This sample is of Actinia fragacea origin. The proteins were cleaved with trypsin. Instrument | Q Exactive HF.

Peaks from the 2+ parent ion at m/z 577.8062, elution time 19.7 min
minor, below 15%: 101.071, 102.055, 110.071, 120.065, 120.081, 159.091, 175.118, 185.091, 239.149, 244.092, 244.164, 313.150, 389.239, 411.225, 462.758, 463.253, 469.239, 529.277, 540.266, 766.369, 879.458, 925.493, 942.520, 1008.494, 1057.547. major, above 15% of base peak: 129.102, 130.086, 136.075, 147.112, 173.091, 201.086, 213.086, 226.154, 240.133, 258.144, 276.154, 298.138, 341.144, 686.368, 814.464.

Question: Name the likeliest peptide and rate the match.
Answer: PDQKPAEIEK
How sure: 0.99

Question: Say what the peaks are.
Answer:
m/z 147.112: y1
m/z 276.154: y2
m/z 389.239: y3
m/z 686.368: y6
m/z 814.464: y7
m/z 942.520: y8
m/z 1057.547: y9
m/z 529.277: y9(2+)
m/z 213.086: b2
m/z 341.144: b3
m/z 469.239: b4
m/z 766.369: b7
m/z 879.458: b8
m/z 1008.494: b9
m/z 129.102: y1-18
m/z 130.086: y1-17
m/z 258.144: y2-18
m/z 925.493: y8-17
m/z 462.758: y8-18(2+)
m/z 463.253: y8-17(2+)
m/z 185.091: a2
m/z 313.150: a3
m/z 173.091: internal AE-28
m/z 201.086: internal AE
m/z 226.154: internal KP
m/z 244.092: internal DQ
m/z 298.138: internal PAE
m/z 411.225: internal PAEI
m/z 540.266: internal PAEIE
m/z 101.071: immonium Q
m/z 102.055: immonium E

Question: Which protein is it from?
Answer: Cytosolic non-specific dipeptidase-like isoform X1 (LOC116307316, A0A6P8J1E9, Actinia tenebrosa), residues 348 to 357.